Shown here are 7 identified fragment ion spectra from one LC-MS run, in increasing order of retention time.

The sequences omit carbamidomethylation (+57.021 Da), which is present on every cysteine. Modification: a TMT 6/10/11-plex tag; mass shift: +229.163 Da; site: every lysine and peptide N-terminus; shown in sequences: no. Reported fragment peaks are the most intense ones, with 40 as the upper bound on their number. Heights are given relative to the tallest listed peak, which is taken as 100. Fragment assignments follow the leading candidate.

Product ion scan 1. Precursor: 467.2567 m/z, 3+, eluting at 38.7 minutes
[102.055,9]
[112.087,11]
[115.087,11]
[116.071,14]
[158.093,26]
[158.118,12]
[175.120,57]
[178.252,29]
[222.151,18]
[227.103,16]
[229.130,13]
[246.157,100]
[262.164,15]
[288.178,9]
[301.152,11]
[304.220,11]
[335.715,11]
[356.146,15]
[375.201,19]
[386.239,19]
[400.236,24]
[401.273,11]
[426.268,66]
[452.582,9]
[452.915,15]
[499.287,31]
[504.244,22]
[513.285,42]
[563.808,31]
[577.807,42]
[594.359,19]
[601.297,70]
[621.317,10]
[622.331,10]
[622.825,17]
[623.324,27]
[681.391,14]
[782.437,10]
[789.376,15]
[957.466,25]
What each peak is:
102.055 → immonium E
112.087 → immonium R-NH3
158.093 → y1-NH3
175.120 → y1
222.151 → b2 2+
227.103 → int. PE
229.130 → y2-NH3
246.157 → y2
262.164 → b3-NH3 2+
301.152 → y5 2+
356.146 → int. PEE
375.201 → y3
400.236 → b6 2+
426.268 → b2-NH3
504.244 → y4
513.285 → b8 2+
577.807 → b9 2+
594.359 → b4-NH3
601.297 → y5
681.391 → b5-NH3
782.437 → b6-NH3
789.376 → y7
957.466 → y9
Ranked matches:
1) GRPASTPEEAR: 0.99
Mass error: +4.6 ppm | Bonds covered: 7 of 10 | Order not shown by the fragments: G1-R2, P3-A4, S5-T6

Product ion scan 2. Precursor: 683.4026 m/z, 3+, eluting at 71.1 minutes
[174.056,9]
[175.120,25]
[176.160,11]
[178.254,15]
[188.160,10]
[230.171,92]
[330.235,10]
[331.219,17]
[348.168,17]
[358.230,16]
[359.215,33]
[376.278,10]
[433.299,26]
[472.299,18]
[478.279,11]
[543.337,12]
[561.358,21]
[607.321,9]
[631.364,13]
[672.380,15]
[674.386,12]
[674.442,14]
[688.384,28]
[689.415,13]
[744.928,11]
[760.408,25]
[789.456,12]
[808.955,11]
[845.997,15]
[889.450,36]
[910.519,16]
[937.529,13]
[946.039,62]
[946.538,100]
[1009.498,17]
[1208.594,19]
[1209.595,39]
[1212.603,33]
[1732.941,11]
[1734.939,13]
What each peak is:
230.171 → cleaved tag
331.219 → a1
359.215 → b1
376.278 → y1
433.299 → y2
472.299 → b2
543.337 → b3
561.358 → y3
672.380 → b4
674.442 → y4
744.928 → y9-NH3 2+
Ranked matches:
1) ELAESKEEIQGK: 0.99
Mass error: +4.4 ppm | Bonds covered: 8 of 11 | Order not shown by the fragments: S5-E8

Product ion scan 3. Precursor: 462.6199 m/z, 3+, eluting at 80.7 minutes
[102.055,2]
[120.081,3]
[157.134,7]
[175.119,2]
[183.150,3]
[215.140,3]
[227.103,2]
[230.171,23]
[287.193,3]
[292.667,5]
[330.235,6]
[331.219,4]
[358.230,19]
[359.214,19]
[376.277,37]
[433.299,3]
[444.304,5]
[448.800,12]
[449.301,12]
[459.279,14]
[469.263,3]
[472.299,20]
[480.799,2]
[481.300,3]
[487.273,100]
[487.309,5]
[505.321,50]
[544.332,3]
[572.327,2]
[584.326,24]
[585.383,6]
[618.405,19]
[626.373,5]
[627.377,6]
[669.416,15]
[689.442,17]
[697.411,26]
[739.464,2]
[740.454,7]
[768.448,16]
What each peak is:
102.055 → immonium E
227.103 → int. EP
230.171 → cleaved tag
287.193 → b1
330.235 → a2
358.230 → b2
376.277 → y1
459.279 → a3
469.263 → b3-H2O
487.273 → b3
487.309 → y2-H2O
505.321 → y2
584.326 → b4
618.405 → y3
669.416 → a5
689.442 → y4
697.411 → b5
740.454 → a6
768.448 → b6
Ranked matches:
1) GAEPLALEK: 0.99
Mass error: +3.4 ppm | Bonds covered: 8 of 8 | Order not shown by the fragments: none

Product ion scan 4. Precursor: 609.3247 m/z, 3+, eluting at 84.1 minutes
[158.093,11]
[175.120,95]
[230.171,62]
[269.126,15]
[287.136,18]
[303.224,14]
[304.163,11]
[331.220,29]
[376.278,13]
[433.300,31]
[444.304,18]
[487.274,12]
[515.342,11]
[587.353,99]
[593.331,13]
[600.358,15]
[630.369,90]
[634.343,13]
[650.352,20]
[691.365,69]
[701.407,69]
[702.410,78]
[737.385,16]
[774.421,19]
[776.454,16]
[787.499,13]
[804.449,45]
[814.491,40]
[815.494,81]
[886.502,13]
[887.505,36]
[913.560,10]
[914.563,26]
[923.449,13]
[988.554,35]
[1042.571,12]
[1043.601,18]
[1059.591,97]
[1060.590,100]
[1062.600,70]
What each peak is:
230.171 → cleaved tag
376.278 → y1
433.300 → y2
487.274 → b3
593.331 → y3
634.343 → b4
650.352 → y4
691.365 → b5
737.385 → y5
776.454 → a6
804.449 → b6
923.449 → y7
Ranked matches:
1) GEAFGLVGESGCGK: 0.99
Mass error: +4.2 ppm | Bonds covered: 10 of 13 | Order not shown by the fragments: G1-A3, G8-E9

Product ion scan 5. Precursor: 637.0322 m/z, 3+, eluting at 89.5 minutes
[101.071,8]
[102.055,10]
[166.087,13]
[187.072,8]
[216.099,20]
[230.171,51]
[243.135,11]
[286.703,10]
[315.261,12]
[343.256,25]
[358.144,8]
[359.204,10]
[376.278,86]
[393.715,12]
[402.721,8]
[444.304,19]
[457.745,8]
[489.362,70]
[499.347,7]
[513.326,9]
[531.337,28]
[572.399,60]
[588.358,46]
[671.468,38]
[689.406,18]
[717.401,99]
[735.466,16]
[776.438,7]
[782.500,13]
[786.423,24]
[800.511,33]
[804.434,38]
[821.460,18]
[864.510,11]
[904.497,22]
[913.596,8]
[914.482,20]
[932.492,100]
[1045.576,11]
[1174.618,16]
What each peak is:
101.071 → immonium Q
102.055 → immonium E
187.072 → int. GE
216.099 → int. SQ
230.171 → cleaved tag
243.135 → int. IE
315.261 → a1
343.256 → b1
376.278 → y1
444.304 → b2
489.362 → y2
513.326 → b3-H2O
531.337 → b3
572.399 → y3-CH4SO
588.358 → b4
671.468 → y4-CH4SO
689.406 → a5
717.401 → b5
735.466 → y4
776.438 → a6
786.423 → b6-H2O
800.511 → y5-CH4SO
804.434 → b6
864.510 → y5
904.497 → a7
913.596 → y6-CH4SO
914.482 → b7-H2O
932.492 → b7
1045.576 → b8
1174.618 → b9
Ranked matches:
1) ITSGESQIEVM[+15.9949]LK: 0.99
Mass error: +5.4 ppm | Bonds covered: 11 of 12 | Order not shown by the fragments: V10-M11

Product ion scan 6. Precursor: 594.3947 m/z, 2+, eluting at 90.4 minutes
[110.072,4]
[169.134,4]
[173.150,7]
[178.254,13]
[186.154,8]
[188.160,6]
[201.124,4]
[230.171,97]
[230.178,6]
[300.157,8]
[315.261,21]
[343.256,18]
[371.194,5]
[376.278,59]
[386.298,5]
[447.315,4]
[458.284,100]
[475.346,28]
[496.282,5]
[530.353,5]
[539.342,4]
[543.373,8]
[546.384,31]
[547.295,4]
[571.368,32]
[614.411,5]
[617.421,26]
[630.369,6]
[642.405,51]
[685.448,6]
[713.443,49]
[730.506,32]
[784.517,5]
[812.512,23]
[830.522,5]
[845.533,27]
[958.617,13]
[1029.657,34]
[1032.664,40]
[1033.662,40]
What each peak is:
230.171 → cleaved tag
300.157 → int. DLA
315.261 → a1
343.256 → b1
371.194 → int. DLAA
376.278 → y1
458.284 → b2
475.346 → y2
543.373 → a3
546.384 → y3
571.368 → b3
614.411 → a4
617.421 → y4
642.405 → b4
685.448 → a5
713.443 → b5
730.506 → y5
784.517 → a6
812.512 → b6
845.533 → y6
Ranked matches:
1) LDLAAVK: 0.99
Mass error: +4.8 ppm | Bonds covered: 6 of 6 | Order not shown by the fragments: none

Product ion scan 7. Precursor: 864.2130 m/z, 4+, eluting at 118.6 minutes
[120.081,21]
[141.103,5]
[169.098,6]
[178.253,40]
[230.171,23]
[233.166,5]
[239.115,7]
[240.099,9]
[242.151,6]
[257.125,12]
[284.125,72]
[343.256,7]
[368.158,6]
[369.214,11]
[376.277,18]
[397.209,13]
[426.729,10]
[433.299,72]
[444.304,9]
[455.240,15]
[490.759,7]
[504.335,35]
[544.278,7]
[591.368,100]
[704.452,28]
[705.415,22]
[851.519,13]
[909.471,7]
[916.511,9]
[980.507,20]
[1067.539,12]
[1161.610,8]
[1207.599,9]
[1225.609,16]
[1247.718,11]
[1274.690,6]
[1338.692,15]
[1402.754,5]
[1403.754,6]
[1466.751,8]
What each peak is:
120.081 → immonium F
141.103 → int. AP-CO
169.098 → int. AP
230.171 → cleaved tag
242.151 → int. LQ
257.125 → int. QQ
284.125 → int. PAD
343.256 → b1
376.277 → y1
397.209 → int. PADL
433.299 → y2
444.304 → b2
504.335 → y3
544.278 → int. PADLF
591.368 → b3
704.452 → y5
705.415 → b4
851.519 → y6
909.471 → b6
916.511 → b7-CH4SO
980.507 → b7
1067.539 → b8
1161.610 → b10-CH4SO
1207.599 → b10-H2O
1225.609 → b10
1247.718 → y10
1274.690 → b11-CH4SO
1338.692 → b11
1402.754 → b12-CH4SO
1403.754 → b12-CH4SO isotope
1466.751 → b12
Ranked matches:
1) LTFNM[+15.9949]GASGTLQQQIENGAPADLFISAGK: 0.99
Mass error: +6.2 ppm | Bonds covered: 16 of 28 | Order not shown by the fragments: M5-G6, G9-T10, Q13-A19, P20-L23, I25-S26

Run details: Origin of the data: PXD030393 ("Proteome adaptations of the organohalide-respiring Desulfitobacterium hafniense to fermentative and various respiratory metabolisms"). The sample under study is from Desulfitobacterium hafniense DCB-2. The sample: strain: DCB-2; material: cells; extract: OFF-Gel peptide fraction; fraction: 02. The digestion used trypsin. The instrument was Orbitrap Fusion Lumos, and the fragmentation method was HCD.